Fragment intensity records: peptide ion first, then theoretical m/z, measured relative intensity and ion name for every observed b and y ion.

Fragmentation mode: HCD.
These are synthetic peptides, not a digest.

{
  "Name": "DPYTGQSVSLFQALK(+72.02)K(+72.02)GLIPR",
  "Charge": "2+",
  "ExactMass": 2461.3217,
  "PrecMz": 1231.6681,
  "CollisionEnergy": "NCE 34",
  "mz_array": [175.119, 213.087, 272.172, 376.150, 385.256, 477.198, 534.219, 555.361, 662.278, 749.310, 755.477, 848.378, 955.594, 1068.678, 1139.715, 1267.773, 1414.842, 1527.926, 1614.958, 1714.026, 1801.058, 1986.138],
  "intensity_array": [27, 21, 91, 36, 20, 34, 15, 54, 15, 9, 42, 9, 44, 27, 46, 44, 72, 43, 100, 21, 34, 15],
  "assignment": ["y1", "b2", "y2", "b3", "y3", "b4", "b5", "y5", "b6", "b7", "y6", "b8", "y7", "y8", "y9", "y10", "y11", "y12", "y13", "y14", "y15", "y17"]
}

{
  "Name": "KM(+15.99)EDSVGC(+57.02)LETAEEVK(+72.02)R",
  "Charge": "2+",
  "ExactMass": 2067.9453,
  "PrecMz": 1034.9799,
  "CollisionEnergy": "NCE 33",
  "mz_array": [175.119, 375.235, 474.303, 520.207, 603.346, 706.308, 732.389, 803.426, 904.473, 1033.516, 1146.600, 1363.652],
  "intensity_array": [86, 34, 30, 38, 39, 35, 32, 44, 59, 100, 76, 43],
  "assignment": ["y1", "y2", "y3", "b4", "y4", "b6", "y5", "y6", "y7", "y8", "y9", "y11"]
}

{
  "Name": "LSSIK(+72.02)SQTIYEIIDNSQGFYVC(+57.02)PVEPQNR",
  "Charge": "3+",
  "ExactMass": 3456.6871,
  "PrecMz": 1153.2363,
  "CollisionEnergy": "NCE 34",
  "mz_array": [175.119, 201.123, 288.155, 289.162, 301.181, 401.239, 420.222, 514.273, 601.356, 643.316, 742.384, 839.437, 917.494, 1322.684, 1465.689],
  "intensity_array": [19, 5, 6, 5, 4, 8, 4, 100, 6, 22, 4, 72, 5, 6, 8],
  "assignment": ["y1", "b2", "b3", "y2", "b5(2+)", "b4", "y7(2+)", "y4", "b5", "y5", "y6", "y7", "b8", "b11", "y12"]
}

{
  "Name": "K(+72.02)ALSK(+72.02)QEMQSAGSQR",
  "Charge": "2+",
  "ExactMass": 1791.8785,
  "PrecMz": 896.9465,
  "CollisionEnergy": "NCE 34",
  "mz_array": [175.119, 272.160, 303.178, 385.245, 447.231, 472.277, 518.268, 605.300, 733.359, 864.399, 993.442, 1121.500, 1321.616, 1408.649],
  "intensity_array": [49, 100, 18, 77, 36, 12, 30, 57, 39, 41, 36, 39, 18, 39],
  "assignment": ["y1", "b2", "y2", "b3", "y4", "b4", "y5", "y6", "y7", "y8", "y9", "y10", "y11", "y12"]
}

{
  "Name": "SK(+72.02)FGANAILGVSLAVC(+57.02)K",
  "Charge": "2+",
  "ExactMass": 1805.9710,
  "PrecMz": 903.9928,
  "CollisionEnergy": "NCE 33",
  "mz_array": [147.113, 288.155, 435.224, 492.245, 563.282, 748.362, 833.455, 1372.762],
  "intensity_array": [11, 100, 32, 6, 9, 23, 11, 12],
  "assignment": ["y1", "b2", "b3", "b4", "b5", "b7", "y8", "y14"]
}

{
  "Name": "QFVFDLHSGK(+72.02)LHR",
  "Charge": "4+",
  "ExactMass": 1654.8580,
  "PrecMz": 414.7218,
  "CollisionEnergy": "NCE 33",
  "mz_array": [156.593, 175.119, 213.135, 228.138, 276.134, 302.835, 312.178, 340.530, 341.703, 378.872, 385.219, 425.262, 427.895, 453.749, 510.291, 567.804, 625.378, 641.339, 682.399, 769.432, 906.490, 1019.574],
  "intensity_array": [5, 69, 2, 3, 4, 29, 50, 8, 8, 6, 26, 36, 5, 62, 19, 19, 7, 15, 42, 100, 16, 3],
  "assignment": ["y2(2+)", "y1", "y3(2+)", "y5(3+)", "b2", "y7(3+)", "y2", "y8(3+)", "y5(2+)", "y9(3+)", "y6(2+)", "y3", "y10(3+)", "y7(2+)", "y8(2+)", "y9(2+)", "y4", "y10(2+)", "y5", "y6", "y7", "y8"]
}

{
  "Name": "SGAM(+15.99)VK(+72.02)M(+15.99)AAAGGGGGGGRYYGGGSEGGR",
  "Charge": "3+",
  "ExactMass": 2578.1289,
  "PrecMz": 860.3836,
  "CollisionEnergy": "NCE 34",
  "mz_array": [145.061, 175.119, 289.162, 850.380, 880.390, 980.936, 1022.465, 1081.473, 1145.994, 1174.505, 1203.016, 1246.556],
  "intensity_array": [13, 60, 22, 40, 100, 14, 24, 50, 31, 27, 21, 19],
  "assignment": ["b2", "y1", "y3", "y20(2+)", "b8", "b21(2+)", "b10", "b24(2+)", "b25(2+)", "b26(2+)", "b27(2+)", "y27(2+)"]
}

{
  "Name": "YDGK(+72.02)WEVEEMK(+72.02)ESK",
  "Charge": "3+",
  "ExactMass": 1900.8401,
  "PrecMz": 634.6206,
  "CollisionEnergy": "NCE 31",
  "mz_array": [147.113, 234.145, 279.098, 361.661, 363.187, 476.718, 536.235, 563.304, 670.279, 694.344, 722.314, 812.382, 823.387, 851.357, 950.425, 952.429, 1051.498, 1208.511, 1366.620],
  "intensity_array": [17, 27, 5, 4, 10, 2, 12, 17, 4, 18, 6, 100, 31, 20, 4, 33, 7, 1, 2],
  "assignment": ["y1", "y2", "b2", "b5(2+)", "y3", "y7(2+)", "b4", "y4", "b10(2+)", "y5", "b5", "y12(2+)", "y6", "b6", "b7", "y7", "y8", "b9", "y10"]
}

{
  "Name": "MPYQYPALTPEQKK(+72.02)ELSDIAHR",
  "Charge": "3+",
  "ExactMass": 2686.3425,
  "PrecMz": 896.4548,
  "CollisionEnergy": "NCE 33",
  "mz_array": [175.119, 248.653, 312.178, 383.215, 406.225, 496.299, 570.804, 611.326, 698.358, 811.442, 940.485, 995.503, 1003.039, 1140.601],
  "intensity_array": [71, 2, 55, 46, 3, 99, 4, 41, 88, 75, 98, 5, 4, 100],
  "assignment": ["y1", "y4(2+)", "y2", "y3", "y7(2+)", "y4", "y9(2+)", "y5", "y6", "y7", "y8", "b16(2+)", "y17(2+)", "y9"]
}

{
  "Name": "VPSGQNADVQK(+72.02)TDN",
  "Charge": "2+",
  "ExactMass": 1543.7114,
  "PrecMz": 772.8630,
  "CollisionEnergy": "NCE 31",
  "mz_array": [133.061, 197.128, 248.088, 284.160, 341.182, 349.135, 469.241, 549.251, 583.283, 598.799, 631.286, 649.323, 654.321, 677.310, 769.348, 868.416, 996.474, 1196.591, 1297.638, 1412.665],
  "intensity_array": [100, 24, 59, 25, 13, 58, 18, 49, 6, 43, 1, 12, 18, 10, 59, 43, 74, 5, 4, 1],
  "assignment": ["y1", "b2", "y2", "b3", "b4", "y3", "b5", "y4", "b6", "b11(2+)", "y11(2+)", "b12(2+)", "b7", "y5", "b8", "b9", "b10", "b11", "b12", "b13"]
}

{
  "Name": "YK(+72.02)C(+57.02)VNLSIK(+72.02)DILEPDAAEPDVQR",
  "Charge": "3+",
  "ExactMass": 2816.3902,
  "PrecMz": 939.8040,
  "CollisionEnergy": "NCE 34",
  "mz_array": [175.119, 303.178, 364.187, 402.246, 425.710, 517.273, 549.265, 614.326, 743.368, 814.405, 885.442, 940.984, 1000.469, 1097.522, 1147.597, 1226.565, 1339.649, 1567.760],
  "intensity_array": [22, 8, 17, 28, 3, 7, 6, 53, 14, 17, 39, 14, 10, 100, 4, 16, 13, 4],
  "assignment": ["y1", "y2", "b2", "y3", "b6(2+)", "y4", "y10(2+)", "y5", "y6", "y7", "y8", "y16(2+)", "y9", "y10", "y20(2+)", "y11", "y12", "y14"]
}

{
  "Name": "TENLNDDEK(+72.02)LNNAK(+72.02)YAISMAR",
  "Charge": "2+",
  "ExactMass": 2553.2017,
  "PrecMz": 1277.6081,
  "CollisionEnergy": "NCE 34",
  "mz_array": [175.119, 231.098, 246.156, 345.140, 377.197, 458.225, 464.229, 572.267, 577.313, 648.350, 687.294, 802.321, 811.413, 812.430, 931.364, 1011.529, 1082.566, 1131.480, 1196.609, 1244.564, 1310.652, 1423.736, 1543.687, 1623.852, 1752.895, 1867.922, 1982.949],
  "intensity_array": [26, 28, 19, 41, 15, 11, 100, 5, 34, 56, 4, 3, 66, 25, 6, 41, 31, 4, 37, 3, 80, 66, 2, 29, 11, 9, 8],
  "assignment": ["y1", "b2", "y2", "b3", "y3", "b4", "y4", "b5", "y5", "y6", "b6", "b7", "y7", "y13(2+)", "b8", "y8", "y9", "b9", "y10", "b10", "y11", "y12", "b13", "y13", "y14", "y15", "y16"]
}